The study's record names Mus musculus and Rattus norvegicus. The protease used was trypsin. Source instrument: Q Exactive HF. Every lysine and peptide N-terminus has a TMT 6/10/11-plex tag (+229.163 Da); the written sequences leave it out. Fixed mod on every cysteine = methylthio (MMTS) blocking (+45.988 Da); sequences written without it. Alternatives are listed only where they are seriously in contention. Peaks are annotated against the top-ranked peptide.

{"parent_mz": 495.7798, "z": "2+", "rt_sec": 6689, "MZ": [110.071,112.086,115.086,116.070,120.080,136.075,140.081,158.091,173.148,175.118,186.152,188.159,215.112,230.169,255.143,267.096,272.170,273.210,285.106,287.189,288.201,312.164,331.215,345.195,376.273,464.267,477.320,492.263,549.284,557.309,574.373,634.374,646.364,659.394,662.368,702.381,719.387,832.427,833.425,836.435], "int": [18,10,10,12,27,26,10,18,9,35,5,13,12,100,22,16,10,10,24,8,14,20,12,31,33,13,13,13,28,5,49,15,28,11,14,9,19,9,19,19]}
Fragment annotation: y1 +R 175.118, y2 +P 272.170, y6 646.364, b1 +D 345.195, b2 +F 492.263, b3 +G 549.284, b4 +L 662.368, b5 +G 719.387, y1-NH3 158.091, y2-NH3 255.143, y3-NH3 312.164, a2 464.267, a4 634.374, Imm-R-NH3 112.086, Imm-F 120.080, whole tag 230.169
Sequence: DFGLGPR
How sure: near certain, 99%
Mods: only the fixed ones
Theoretical neutral mass: 989.5497 Da
Explained intensity: 52%